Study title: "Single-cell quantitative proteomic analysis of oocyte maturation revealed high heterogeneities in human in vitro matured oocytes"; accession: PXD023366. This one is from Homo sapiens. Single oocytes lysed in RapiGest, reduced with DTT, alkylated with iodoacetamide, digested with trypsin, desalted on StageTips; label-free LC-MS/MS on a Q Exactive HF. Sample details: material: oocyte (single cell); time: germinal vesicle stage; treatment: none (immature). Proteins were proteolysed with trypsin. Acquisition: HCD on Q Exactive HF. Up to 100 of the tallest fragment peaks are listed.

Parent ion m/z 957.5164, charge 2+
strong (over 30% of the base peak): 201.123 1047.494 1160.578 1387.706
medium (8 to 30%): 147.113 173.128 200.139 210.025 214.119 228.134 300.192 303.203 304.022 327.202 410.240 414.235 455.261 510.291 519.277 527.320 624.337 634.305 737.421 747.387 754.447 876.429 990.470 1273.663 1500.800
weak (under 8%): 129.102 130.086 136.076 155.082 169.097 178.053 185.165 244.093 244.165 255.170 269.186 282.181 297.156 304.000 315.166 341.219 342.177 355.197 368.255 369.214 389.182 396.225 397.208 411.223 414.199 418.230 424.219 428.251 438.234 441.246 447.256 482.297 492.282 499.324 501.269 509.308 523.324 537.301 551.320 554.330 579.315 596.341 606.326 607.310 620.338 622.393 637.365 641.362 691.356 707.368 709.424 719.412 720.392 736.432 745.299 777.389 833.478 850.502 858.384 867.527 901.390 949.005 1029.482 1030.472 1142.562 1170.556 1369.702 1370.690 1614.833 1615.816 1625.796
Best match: SLVNLNLLGNELDTDGVK (99%)
Mods: none | Formula: C82H140N22O30 | Theoretical neutral mass: 1913.0106 Da | Share of listed intensity explained: 77% | Bond coverage: 15 of 17 | Source protein: NACHT, LRR and PYD domains-containing protein 13 (NLRP13, Q86W25) | Location: 1009-1026 | Protein's organism: Homo sapiens | Observed mass: 1913.018 Da | Residues whose order the peaks leave open: S1-L2, G16-V17
Peaks accounted for: y1 +K = 147.113 | y3 +GV = 303.203 | y4 +D = 418.230 | y5 +T = 519.277 | y6 +D = 634.305 | y7 +L = 747.387 | y8 +E = 876.429 | y9 +N = 990.470 | y10 +G = 1047.494 | y11 +L = 1160.578 | y12 +L = 1273.663 | y13 +N = 1387.706 | y14 +L = 1500.800 | y15 +N = 1614.833 | b2 +SL = 201.123 | b3 +V = 300.192 | b4 +N = 414.235 | b5 +L = 527.320 | b6 +N = 641.362 | b7 +L = 754.447 | b8 +L = 867.527 | y1-H2O = 129.102 | y1-NH3 = 130.086 | y5-H2O = 501.269 | y10-H2O = 1029.482 | y10-NH3 = 1030.472 | y11-H2O = 1142.562 | y13-H2O = 1369.702 | y13-NH3 = 1370.690 | b3-H2O = 282.181 | b4-H2O = 396.225 | b4-NH3 = 397.208 | b5-H2O = 509.308 | b5-NH3 = 510.291 | b6-NH3 = 624.337 | b7-H2O = 736.432 | b7-NH3 = 737.421 | b8-NH3 = 850.502 | a2 = 173.128 | a5 = 499.324 | precursor-NH3²⁺ = 949.005 | internal NL-CO = 200.139 | internal VN = 214.119 | internal NL = 228.134 | internal NE = 244.093 | internal LVN = 327.202 | internal LNL = 341.219 | internal NLN = 342.177 | internal LGNE = 414.199 | internal VNLN = 441.246 | internal NLNL = 455.261